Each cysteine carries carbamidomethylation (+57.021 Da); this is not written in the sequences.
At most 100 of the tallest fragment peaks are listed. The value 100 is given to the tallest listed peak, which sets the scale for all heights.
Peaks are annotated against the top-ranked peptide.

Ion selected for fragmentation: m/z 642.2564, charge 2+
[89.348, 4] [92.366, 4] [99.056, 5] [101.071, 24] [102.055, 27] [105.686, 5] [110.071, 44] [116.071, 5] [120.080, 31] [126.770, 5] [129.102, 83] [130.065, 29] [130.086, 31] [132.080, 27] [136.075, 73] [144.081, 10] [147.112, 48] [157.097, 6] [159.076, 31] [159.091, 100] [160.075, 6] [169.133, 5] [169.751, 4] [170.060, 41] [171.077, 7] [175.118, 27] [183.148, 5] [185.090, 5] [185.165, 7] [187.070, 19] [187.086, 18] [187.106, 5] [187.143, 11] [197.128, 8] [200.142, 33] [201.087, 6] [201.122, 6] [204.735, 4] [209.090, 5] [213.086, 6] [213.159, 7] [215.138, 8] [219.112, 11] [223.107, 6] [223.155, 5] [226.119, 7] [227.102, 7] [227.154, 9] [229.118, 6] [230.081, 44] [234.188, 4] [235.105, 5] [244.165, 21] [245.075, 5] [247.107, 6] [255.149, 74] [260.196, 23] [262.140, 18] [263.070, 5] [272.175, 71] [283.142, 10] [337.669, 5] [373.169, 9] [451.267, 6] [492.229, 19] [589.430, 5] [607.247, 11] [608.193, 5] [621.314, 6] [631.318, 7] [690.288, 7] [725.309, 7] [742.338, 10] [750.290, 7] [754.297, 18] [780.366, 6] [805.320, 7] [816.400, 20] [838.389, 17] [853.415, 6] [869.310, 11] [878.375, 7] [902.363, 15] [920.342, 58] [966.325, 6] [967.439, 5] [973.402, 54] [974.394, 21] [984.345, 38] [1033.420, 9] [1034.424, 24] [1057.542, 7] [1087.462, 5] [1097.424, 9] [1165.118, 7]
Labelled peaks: 147.112 is y1, 262.140 is y2, 492.229 is y4, 607.247 is y5, 754.297 is y6, 869.310 is y7, 984.345 is y8, 1097.424 is y9, 129.102 is y1-H2O, 130.086 is y1-NH3, 373.169 is y3-H2O, 690.288 is y6-CH4SO, 805.320 is y7-CH4SO, 920.342 is y8-CH4SO, 966.325 is y8-H2O, 272.175 is a2, 102.055 is imm(E), 159.091 is imm(W)
Possible sequences:
  WLDDM[+15.9949]DTEDK 0.99
Modified residues: oxidation on M5 | Explained intensity: 35% | Cleavages seen: 8 of 9 | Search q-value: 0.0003 | Organism: Mytilus edulis | Measured neutral mass: 1282.498 Da | Order not shown by the fragments: T7-E8

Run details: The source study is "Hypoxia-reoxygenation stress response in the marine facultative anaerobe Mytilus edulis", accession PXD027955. Sample organism: Mytilus edulis. Proteolysis was carried out with trypsin. Mass spectrometer used: Q Exactive.